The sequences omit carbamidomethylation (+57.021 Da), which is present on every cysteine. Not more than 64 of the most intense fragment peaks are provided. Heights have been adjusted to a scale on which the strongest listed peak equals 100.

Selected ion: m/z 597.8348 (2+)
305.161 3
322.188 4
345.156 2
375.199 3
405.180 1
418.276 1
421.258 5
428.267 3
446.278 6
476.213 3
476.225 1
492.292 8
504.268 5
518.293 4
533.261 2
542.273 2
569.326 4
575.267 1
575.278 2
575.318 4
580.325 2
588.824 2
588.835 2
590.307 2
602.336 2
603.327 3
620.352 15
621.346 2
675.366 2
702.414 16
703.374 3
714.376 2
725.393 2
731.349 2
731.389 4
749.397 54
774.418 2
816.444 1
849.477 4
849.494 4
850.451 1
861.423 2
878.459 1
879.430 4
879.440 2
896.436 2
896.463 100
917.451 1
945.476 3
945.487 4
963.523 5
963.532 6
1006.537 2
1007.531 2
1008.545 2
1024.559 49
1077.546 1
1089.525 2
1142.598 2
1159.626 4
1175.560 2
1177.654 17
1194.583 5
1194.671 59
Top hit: GLKFEQAVFR, high
PTMs: none
Molecular formula: C56H87N15O14
Observed mass: 1193.655 Da
Matched peaks: y2-NH3 = 305.161, y2 = 322.188, y6++ = 375.199, int(FEQ) = 405.180, y3 = 421.258, b4-H2O = 428.267, b4 = 446.278, int(FEQA) = 476.213, y4 = 492.292, y8-NH3++ = 504.268, y9++ = 569.326, b5 = 575.318, p-H2O++ = 588.835, y5-NH3 = 603.327, y5 = 620.352, b6 = 703.374, y6-H2O = 731.389, y6 = 749.397, b7 = 774.418, y7-H2O = 878.459, y7-NH3 = 879.440, y7 = 896.463, y8-H2O = 1006.537, y8-NH3 = 1007.531, y8 = 1024.559, p = 1194.671

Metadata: organism=Chryseobacterium nematophagum. The digesting enzyme was trypsin. Instrument for these spectra: timsTOF HT.